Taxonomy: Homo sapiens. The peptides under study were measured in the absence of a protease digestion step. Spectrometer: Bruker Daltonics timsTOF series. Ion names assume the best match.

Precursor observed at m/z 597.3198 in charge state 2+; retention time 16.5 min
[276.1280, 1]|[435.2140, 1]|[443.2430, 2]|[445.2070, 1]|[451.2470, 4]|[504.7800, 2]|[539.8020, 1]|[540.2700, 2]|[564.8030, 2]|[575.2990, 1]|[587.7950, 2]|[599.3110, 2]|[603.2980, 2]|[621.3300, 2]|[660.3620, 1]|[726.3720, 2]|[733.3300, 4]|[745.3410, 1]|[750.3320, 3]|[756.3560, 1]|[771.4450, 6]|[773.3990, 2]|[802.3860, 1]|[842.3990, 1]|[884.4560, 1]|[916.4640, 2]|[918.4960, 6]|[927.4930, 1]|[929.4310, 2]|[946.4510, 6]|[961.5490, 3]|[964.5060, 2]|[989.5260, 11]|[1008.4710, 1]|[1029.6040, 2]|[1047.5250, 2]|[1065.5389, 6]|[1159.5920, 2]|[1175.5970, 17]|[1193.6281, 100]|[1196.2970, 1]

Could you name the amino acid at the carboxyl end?
The residue is tryptophan (W).

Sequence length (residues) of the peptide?
It has 9 residues.

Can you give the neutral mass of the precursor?
From (m/z − 1.00728) × 2 we get 1192.625 Da.

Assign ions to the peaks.
precursor 1193.63 | b8 989.53 | y7-H2O 946.45 | b6 771.45 | y8 1065.54 | b7 918.50 | b7-NH3++ 451.25 | a8 961.55 | y7 964.51 | y8-H2O 1047.53 | y2 276.13

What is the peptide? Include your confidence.
KTQREKFAW, secure, 99%

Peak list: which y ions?
y2, y7 and y8.

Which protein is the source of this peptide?
DNA topoisomerase 1 (TOP1, P11387), residues 746 to 754.

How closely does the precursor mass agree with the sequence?
A theoretical m/z of 597.3249 puts the error at -8.6 ppm.

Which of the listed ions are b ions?
b6, b7 and b8.